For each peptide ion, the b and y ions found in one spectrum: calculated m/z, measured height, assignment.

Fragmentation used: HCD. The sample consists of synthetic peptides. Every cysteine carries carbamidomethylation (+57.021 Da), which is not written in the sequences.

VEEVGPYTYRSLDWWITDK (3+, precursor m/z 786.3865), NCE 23
147.113|91 [y1] 229.118|539 [b2] 358.161|343 [b3] 457.229|152 [b4] 514.251|95 [b5]
848.430|53 [y6] 922.454|315 [y14 2+] 950.965|999 [y15 2+] 1000.499|429 [y16 2+] 1065.021|871 [y17 2+]
1106.023|45 [b18 2+] 1129.542|111 [y18 2+]

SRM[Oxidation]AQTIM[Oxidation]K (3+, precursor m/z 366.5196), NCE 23
147.113|366 [y1] 196.092|619 [b3 2+] 231.610|218 [b4 2+] 244.140|250 [b2] 294.148|714 [y2]
295.639|300 [b5 2+] 391.176|616 [b3] 407.232|480 [y3] 462.213|556 [b4] 508.280|999 [y4]
590.271|177 [b5] 636.339|130 [y5] 691.319|110 [b6]

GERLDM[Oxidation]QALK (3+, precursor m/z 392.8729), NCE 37
147.113|999 [y1] 166.121|3 [y3 2+] 172.090|58 [b3 2+] 187.071|173 [b2] 230.150|16 [y4 2+]
260.197|376 [y2] 286.145|105 [b5 2+] 331.234|276 [y3] 343.172|686 [b3] 359.663|29 [b6 2+]
361.181|12 [y6 2+] 456.257|175 [b4] 459.293|62 [y4] 495.774|6 [y8 2+] 571.283|895 [b5]
606.328|21 [y5] 718.319|53 [b6] 721.355|8 [y6]

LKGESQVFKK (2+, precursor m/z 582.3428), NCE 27
147.113|128 [y1] 242.186|255 [b2] 275.208|55 [y2] 299.208|12 [b3] 422.276|50 [y3]
428.250|31 [b4] 461.753|55 [y8 2+] 509.290|11 [b9 2+] 515.282|9 [b5] 521.345|23 [y4]
525.801|478 [y9 2+] 643.341|16 [b6] 649.403|13 [y5] 736.435|96 [y6] 742.409|52 [b7]
865.478|38 [y7] 889.478|102 [b8] 922.499|999 [y8] 1017.573|108 [b9] 1050.594|18 [y9]

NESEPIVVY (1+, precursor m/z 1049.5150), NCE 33
182.081|38 [y1] 244.093|999 [b2] 281.150|75 [y2] 331.125|241 [b3] 380.218|58 [y3]
460.167|248 [b4] 493.302|13 [y4] 557.220|110 [b5] 590.355|167 [y5] 670.304|82 [b6]
769.373|69 [b7] 868.441|12 [b8]

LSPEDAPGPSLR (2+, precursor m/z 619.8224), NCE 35
175.119|189 [y1] 201.123|103 [b2] 288.203|17 [y2] 313.685|55 [y6 2+] 519.764|540 [y10 2+]
529.309|75 [y5] 563.280|50 [y11 2+] 613.283|27 [b6] 626.362|999 [y6] 697.399|305 [y7]
812.426|357 [y8] 941.469|199 [y9] 951.442|20 [b10] 1038.521|145 [y10] 1125.553|19 [y11]

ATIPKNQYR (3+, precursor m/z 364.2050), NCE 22
173.092|135 [b2] 175.119|16 [y1] 338.182|25 [y2] 354.693|46 [y5 2+] 403.219|999 [y6 2+]
459.761|290 [y7 2+] 466.241|53 [y3] 510.285|70 [y8 2+] 580.284|115 [y4] 708.379|47 [y5]
805.432|58 [y6]

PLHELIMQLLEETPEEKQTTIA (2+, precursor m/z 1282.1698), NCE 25
477.246|134 [b4] 533.293|98 [y5] 590.330|226 [b5] 661.388|175 [y6] 703.414|319 [b6]
790.430|51 [y7] 834.454|159 [b7] 962.513|258 [b8] 1016.027|40 [b17 2+] 1016.526|630 [y9]
1075.597|359 [b9] 1080.056|219 [b18 2+] 1117.573|340 [y10] 1130.580|270 [b19 2+] 1177.101|44 [y20 2+]
1181.104|379 [b20 2+] 1188.681|325 [b10] 1237.646|999 [b21 2+] 1246.616|154 [y11] 1317.724|161 [b11]
1375.659|168 [y12] 1446.766|269 [b12] 1547.814|298 [b13]

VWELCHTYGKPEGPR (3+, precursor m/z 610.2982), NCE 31
175.119|29 [y1] 272.172|17 [y2] 278.148|135 [y5 2+] 286.155|358 [b2] 329.193|189 [y3]
342.195|12 [y6 2+] 370.706|12 [y7 2+] 415.198|83 [b3] 452.238|17 [y8 2+] 458.236|39 [y4]
502.762|42 [y9 2+] 528.282|10 [b4] 545.245|6 [b8 2+] 555.289|556 [y5] 571.291|198 [y10 2+]
637.803|6 [b10 2+] 651.306|275 [y11 2+] 683.383|39 [y6] 686.329|6 [b11 2+] 688.312|7 [b5]
707.848|359 [y12 2+] 740.405|182 [y7] 750.851|8 [b12 2+] 772.370|999 [y13 2+] 825.371|10 [b6]
865.409|405 [y14 2+] 903.468|164 [y8] 926.419|10 [b7] 1004.516|167 [y9] 1089.482|13 [b8]
1141.575|67 [y10] 1146.504|11 [b9] 1301.606|22 [y11] 1414.690|8 [y12]

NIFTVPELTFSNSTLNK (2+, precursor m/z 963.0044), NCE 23
147.113|5 [y1] 228.134|114 [b2] 261.156|23 [y2] 374.240|6 [y3] 375.203|94 [b3]
475.287|5 [y4] 476.250|121 [b4] 562.320|11 [y5] 575.319|90 [b5] 675.849|68 [y12 2+]
676.362|59 [y6] 725.383|18 [y13 2+] 763.394|23 [y7] 849.441|67 [y15 2+] 910.463|28 [y8]
914.498|12 [b8] 1011.511|49 [y9] 1124.595|17 [y10] 1253.637|15 [y11] 1350.690|999 [y12]
1449.758|57 [y13] 1550.806|66 [y14] 1697.875|32 [y15]

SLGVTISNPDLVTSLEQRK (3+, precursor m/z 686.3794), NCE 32
147.113|97 [y1] 201.123|586 [b2] 258.145|999 [b3] 303.214|40 [y2] 357.213|92 [b4]
431.272|111 [y3] 458.261|74 [b5] 480.777|26 [y8 2+] 537.319|58 [y9 2+] 560.315|108 [y4]
594.833|25 [y10 2+] 643.359|603 [y11 2+] 673.399|61 [y5] 700.381|216 [y12 2+] 743.897|562 [y13 2+]
760.431|188 [y6] 800.439|197 [y14 2+] 850.963|443 [y15 2+] 861.479|490 [y7] 900.497|57 [y16 2+]
929.007|219 [y17 2+] 960.547|250 [y8] 1073.631|144 [y9] 1188.658|37 [y10] 1285.711|485 [y11]
1399.754|71 [y12] 1486.786|127 [y13]

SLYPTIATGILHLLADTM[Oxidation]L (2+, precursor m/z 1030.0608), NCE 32
201.123|999 [b2] 279.137|860 [y2] 364.187|320 [b3] 380.185|452 [y3] 461.239|62 [b4]
495.212|83 [y4] 562.287|57 [b5] 566.249|157 [y5] 657.360|175 [y12 2+] 675.371|80 [b6]
679.333|142 [y6] 746.408|144 [b7] 792.417|91 [y7] 847.456|69 [b8] 848.471|113 [y16 2+]
929.476|454 [y8] 1042.560|209 [y9] 1155.644|66 [y10] 1212.666|308 [y11] 1267.704|169 [b12]
1313.713|454 [y12] 1380.789|164 [b13] 1384.750|627 [y13] 1493.873|181 [b14] 1497.834|181 [y14]
1564.910|122 [b15] 1598.882|91 [y15] 1679.937|93 [b16] 1695.935|383 [y16]